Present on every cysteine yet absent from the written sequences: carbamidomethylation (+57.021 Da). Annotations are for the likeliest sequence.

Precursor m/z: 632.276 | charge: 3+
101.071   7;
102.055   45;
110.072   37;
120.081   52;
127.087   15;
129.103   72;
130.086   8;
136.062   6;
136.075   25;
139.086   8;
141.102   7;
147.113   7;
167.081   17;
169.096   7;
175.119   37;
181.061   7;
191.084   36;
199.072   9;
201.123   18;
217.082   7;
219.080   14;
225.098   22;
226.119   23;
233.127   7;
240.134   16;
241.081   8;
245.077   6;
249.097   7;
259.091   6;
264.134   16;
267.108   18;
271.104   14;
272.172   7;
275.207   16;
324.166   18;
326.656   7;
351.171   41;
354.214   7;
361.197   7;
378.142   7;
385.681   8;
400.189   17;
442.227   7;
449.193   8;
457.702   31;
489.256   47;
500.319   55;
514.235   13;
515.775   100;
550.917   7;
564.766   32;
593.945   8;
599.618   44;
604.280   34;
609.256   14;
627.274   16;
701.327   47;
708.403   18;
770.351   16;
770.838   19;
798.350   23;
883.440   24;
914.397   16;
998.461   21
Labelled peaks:
175.12: y1+ +R
361.20: y2+ +W
489.26: y3+ +Q
604.28: y4+ +D
351.17: y5++ +P
326.66: b5++
400.19: b6++ +F
914.40: b7+ +D
457.70: b7++
770.35: y6-H3PO4+
385.68: y6-H3PO4++
883.44: y7-H3PO4+
442.23: y7-H3PO4++
998.46: y8-H3PO4+
770.84: y12-H3PO4++
240.13: b2-NH3+
449.19: b7-NH3++
599.62: p-H3PO4+++
241.08: internal EE-H2O
249.10: internal HE-H2O
259.09: internal EE
267.11: internal HE
378.14: internal LS[Phospho]P
101.07: immonium Q
102.06: immonium E
110.07: immonium H
Putative peptide: KQHEEFDLS[Phospho]PDQWR (very strong, 99%)
PTMs: phosphorylation on S9; Bonds covered: 8 of 13; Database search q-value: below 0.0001; Organism: Homo sapiens; Precursor neutral mass: 1893.806 Da; Order taken from the database: K1-E5, L8-S9

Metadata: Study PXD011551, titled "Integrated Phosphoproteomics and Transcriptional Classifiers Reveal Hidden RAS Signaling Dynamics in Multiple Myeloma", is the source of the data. Biological source: Homo sapiens. Sample conditions: health: multiple myeloma; strain: AMO-1; extract: phosphopeptide enrichment (Fe3+-IMAC). Digestion of the proteins employed trypsin. Mass spectrometer: Q Exactive Plus. Fragmentation method: HCD.